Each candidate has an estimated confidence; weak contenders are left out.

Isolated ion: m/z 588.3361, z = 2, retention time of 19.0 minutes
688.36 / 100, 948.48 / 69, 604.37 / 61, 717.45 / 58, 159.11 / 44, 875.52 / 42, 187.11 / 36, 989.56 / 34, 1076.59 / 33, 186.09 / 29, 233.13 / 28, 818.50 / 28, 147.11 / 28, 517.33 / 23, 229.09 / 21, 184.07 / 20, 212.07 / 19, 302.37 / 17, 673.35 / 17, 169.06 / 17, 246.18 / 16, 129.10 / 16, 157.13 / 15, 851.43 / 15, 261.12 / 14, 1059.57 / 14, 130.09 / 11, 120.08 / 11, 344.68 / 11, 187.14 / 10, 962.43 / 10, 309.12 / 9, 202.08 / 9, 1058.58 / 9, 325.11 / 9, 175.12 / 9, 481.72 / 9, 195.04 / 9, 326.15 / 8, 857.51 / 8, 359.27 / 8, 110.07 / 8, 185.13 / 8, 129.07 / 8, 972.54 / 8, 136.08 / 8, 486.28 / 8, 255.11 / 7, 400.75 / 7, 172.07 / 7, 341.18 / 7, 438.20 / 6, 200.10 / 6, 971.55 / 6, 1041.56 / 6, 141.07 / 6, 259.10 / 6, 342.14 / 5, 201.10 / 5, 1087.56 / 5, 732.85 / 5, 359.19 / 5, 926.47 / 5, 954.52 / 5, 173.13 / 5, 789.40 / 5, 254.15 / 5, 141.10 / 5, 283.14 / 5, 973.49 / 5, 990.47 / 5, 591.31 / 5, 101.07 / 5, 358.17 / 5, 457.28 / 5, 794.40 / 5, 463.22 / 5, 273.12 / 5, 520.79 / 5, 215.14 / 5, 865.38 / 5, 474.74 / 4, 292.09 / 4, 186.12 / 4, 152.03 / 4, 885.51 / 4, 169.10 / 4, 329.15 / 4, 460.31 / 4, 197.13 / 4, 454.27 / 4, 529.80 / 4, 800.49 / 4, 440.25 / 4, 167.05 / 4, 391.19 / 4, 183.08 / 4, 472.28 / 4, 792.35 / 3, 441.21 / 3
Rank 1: VSNGTLSGTIVK
Chance of being right: 99%
Chemical formula: C50H90N14O18 | Theoretical neutral mass: 1174.6558 Da | Mass error: +1.6 ppm | Bonds covered: 11 of 11 | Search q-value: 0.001 | From protein: DUF2147 domain-containing protein (JBJ86_09420, A0A129G507) | Taxon: Legionella pneumophila | Measured neutral mass: 1174.658 Da | Order taken from the database: none
Identified fragments: 129.10: y1-18 | 130.09: y1-17 | 147.11: y1 | 159.11: a2 | 169.10: b2-18 | 172.07: NG internal | 184.07: SN-18 internal | 187.11: b2 | 187.14: TL-28 internal | 197.13: TL-18 internal | 202.08: SN internal | 215.14: TL internal | 246.18: y2 | 255.11: NGT-18 internal | 259.10: SNG internal | 273.12: NGT internal | 283.14: b3-18 | 358.17: b4 | 359.19: GTLS internal | 359.27: y3 | 400.75: y8-18^2+ | 441.21: b5-18 | 460.31: y4 | 486.28: y10-18^2+ | 517.33: y5 | 529.80: y11-18^2+ | 604.37: y6 | 717.45: y7 | 800.49: y8-18 | 818.50: y8 | 857.51: y9-18 | 875.52: y9 | 971.55: y10-18 | 972.54: y10-17 | 989.56: y10 | 1058.58: y11-18 | 1059.57: y11-17 | 1076.59: y11

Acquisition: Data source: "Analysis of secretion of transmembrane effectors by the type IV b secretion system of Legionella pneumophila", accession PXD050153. The sample originates from Legionella pneumophila. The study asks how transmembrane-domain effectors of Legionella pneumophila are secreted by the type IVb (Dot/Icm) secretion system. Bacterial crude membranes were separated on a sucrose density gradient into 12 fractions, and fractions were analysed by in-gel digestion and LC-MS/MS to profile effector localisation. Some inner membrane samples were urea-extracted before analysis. Cleavage enzyme: trypsin. MS/MS on Q Exactive, fragmentation by HCD.